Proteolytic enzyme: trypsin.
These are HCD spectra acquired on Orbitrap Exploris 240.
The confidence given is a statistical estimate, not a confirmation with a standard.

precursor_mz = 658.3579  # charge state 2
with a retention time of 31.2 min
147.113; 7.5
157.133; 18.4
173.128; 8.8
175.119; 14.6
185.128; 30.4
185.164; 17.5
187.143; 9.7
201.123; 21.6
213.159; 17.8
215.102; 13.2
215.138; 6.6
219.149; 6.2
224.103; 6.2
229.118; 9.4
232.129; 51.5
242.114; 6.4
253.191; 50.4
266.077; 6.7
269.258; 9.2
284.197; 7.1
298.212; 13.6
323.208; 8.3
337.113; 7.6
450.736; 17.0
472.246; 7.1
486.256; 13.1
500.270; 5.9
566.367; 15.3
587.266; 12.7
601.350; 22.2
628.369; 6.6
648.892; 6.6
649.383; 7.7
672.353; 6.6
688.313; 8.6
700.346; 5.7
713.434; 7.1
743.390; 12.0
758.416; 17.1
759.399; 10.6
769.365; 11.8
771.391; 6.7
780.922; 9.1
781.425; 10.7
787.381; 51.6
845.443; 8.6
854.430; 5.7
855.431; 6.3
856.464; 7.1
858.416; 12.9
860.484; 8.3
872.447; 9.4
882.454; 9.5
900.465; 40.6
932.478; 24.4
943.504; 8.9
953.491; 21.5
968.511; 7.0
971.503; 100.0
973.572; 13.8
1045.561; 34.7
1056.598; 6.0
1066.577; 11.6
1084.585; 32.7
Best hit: DLDKDTVLALVN, probability 0.99
Mods: none; Molecular formula: C57H98N14O21; Monoisotopic mass: 1314.7031 Da; Precursor error: -1.4 ppm; Backbone bonds with an ion: 7 of 11; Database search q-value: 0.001; Observed mass: 1314.701 Da; Order taken from the database: D1-L2, D3-D5, V11-N12
Explained peaks: 157.133 [int. LA-CO], 185.128 [int. LA], 185.164 [int. VL-CO], 201.123 [a2], 213.159 [int. VL], 215.102 [y2-NH3], 229.118 [b2], 232.129 [y2], 284.197 [int. VLA], 298.212 [int. LAL], 450.736 [b8(2+)], 486.256 [b9(2+)], 587.266 [b5], 688.313 [b6], 769.365 [b7-H2O], 787.381 [b7], 882.454 [b8-H2O], 900.465 [b8], 943.504 [a9], 953.491 [b9-H2O], 971.503 [b9], 1056.598 [a10], 1066.577 [b10-H2O], 1084.585 [b10]